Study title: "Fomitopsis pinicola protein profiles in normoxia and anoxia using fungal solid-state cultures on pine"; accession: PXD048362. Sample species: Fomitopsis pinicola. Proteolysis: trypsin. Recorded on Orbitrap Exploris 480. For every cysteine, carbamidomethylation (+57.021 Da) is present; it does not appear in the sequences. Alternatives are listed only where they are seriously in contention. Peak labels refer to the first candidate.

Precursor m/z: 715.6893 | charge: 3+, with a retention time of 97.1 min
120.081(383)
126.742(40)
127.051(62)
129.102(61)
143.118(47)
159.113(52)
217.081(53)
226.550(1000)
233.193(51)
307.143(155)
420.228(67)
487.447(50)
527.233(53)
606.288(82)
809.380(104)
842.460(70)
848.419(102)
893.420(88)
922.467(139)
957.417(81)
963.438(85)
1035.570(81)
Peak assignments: 307.143 y2 +CK, 420.228 y3 +I, 606.288 y5 +DA, 848.419 y7 +EL, 963.438 y8 +D, 809.380 b8, 922.467 b9 +I, 129.102 y1-H2O, 120.081 Imm-F
Possible identities:
1. GDESGLHIIIFDELDAICK (0.90)
PTMs: only the fixed ones
Chemical formula: C94H149N23O32S
Matched intensity: 41%
Cleavages seen: 7 of 18
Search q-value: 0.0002
Neutral mass: 2144.046 Da
Order taken from the database: G1-I8, I10-F11, E13-L14, D15-A16, C18-K19